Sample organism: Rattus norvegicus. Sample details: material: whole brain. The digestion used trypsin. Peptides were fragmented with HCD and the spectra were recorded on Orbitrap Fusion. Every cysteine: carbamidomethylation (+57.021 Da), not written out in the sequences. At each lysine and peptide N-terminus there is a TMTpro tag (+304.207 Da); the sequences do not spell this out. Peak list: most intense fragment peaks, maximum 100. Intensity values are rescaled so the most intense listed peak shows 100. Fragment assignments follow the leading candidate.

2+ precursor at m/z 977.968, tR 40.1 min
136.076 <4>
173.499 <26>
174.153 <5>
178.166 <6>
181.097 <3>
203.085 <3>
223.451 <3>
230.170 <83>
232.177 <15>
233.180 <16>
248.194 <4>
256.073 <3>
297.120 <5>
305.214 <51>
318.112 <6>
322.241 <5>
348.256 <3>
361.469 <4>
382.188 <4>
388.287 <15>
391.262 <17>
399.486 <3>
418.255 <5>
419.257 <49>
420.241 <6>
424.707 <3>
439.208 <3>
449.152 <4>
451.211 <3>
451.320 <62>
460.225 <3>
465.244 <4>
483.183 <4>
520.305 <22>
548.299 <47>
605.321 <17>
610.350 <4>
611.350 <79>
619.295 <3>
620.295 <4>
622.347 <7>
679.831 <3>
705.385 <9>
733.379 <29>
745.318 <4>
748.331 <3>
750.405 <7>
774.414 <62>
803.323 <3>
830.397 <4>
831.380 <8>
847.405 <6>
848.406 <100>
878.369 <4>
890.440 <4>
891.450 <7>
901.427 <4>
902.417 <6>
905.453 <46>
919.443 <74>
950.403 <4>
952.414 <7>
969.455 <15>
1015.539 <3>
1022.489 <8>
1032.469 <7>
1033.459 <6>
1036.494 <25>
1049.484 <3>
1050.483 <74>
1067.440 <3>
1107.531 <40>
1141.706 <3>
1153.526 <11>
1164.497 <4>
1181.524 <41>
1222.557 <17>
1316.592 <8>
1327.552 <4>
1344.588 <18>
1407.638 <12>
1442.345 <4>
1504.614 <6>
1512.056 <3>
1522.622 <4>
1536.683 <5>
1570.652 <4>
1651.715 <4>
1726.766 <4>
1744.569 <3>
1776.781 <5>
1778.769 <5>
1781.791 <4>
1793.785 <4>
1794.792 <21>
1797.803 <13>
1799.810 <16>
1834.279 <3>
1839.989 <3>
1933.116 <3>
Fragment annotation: 451.32: y1+, 611.35: y2+, 774.41: y3+, 905.45: y4+, 1036.49: y5+, 1107.53: y6+, 1222.56: y7+, 1407.64: y9+, 1536.68: y10+, 419.26: b1+, 548.30: b2+, 605.32: b3+, 733.38: b4+, 848.41: b5+, 919.44: b6+, 1050.48: b7+, 1181.52: b8+, 1344.59: b9+, 1504.61: b10+, 830.40: b5-H2O+, 831.38: b5-NH3+, 901.43: b6-H2O+, 902.42: b6-NH3+, 1032.47: b7-H2O+, 1033.46: b7-NH3+, 1164.50: b8-NH3+, 1327.55: b9-NH3+, 391.26: a1+, 520.31: a2+, 705.39: a4+, 891.45: a6+, 1022.49: a7+, 1153.53: a8+, 1316.59: a9+, 969.46: parent-NH3++, 203.09: internal AM, 318.11: internal DAM, 449.15: internal DAMM, 136.08: immonium Y, 305.21: tag ion
Proposed sequence: NEGQDAMMYCK - very strong
Formula: C69[13C]14H133N17[15N]4O26S3; Matched intensity: 71%; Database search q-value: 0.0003; Organism: Rattus norvegicus; Order taken from the database: none